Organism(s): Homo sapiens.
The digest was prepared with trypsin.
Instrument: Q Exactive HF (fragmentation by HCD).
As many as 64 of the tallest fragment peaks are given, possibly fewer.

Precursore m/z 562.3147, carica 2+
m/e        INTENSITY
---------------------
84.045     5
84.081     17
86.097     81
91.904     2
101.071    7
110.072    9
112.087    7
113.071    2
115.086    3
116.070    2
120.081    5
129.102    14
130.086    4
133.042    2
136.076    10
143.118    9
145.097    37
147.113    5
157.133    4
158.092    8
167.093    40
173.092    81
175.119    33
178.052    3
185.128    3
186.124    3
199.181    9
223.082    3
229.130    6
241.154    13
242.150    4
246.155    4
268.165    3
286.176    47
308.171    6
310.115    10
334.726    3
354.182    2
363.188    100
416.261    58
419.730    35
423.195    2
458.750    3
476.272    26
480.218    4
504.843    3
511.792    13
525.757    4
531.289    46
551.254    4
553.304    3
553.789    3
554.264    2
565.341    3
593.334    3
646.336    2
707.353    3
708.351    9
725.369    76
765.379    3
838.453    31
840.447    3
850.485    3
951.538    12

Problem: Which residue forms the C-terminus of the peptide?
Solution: Arginine (R).

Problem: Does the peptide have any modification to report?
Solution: Yes, list carbamidomethylation on H5.

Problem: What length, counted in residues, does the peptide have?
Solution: Length: 10 residues.

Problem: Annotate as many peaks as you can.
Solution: y1 +R 175.119, y2 +A 246.155, y4 +GL 416.261, y5 +D 531.289, y6 +H[+57.0215] 725.369, y6^2 363.188, y7 +I 838.453, y7^2 419.730, y8 +L 951.538, y8^2 476.272, y9^2 +A 511.792, b2 +TA 173.092, b3 +L 286.176, b5 +IH[+57.0215] 593.334, y1-NH3 158.092, y2-NH3 229.130, y6-H2O 707.353, y6-H2O^2 354.182, b3-H2O 268.165, a2 145.097, a5 565.341, parent-H2O^2 553.304, int. AL-CO 157.133, int. AL 185.128, int. GLA 242.150, int. IH[+57.0215] 308.171, int. H[+57.0215]D 310.115, int. IH[+57.0215]D 423.195, int. IH[+57.0215]DG 480.218, imm. L/I 86.097, imm. H 110.072, imm. R-NH3 112.087

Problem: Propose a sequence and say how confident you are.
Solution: TALIH[+57.0215]DGLAR (strong)

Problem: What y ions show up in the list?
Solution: y1, y2, y4, y5, y6, y7, y8 and y9.

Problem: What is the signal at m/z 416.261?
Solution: Peak at m/z 416.261, assigned y4: the last 4 residues (GLAR), charge 1+.

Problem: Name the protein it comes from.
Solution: Small ribosomal subunit protein eS12 (RPS12, P25398), residues 24 to 33.

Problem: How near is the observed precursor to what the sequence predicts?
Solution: Calculated m/z 562.3146 implies an error of +0.3 ppm.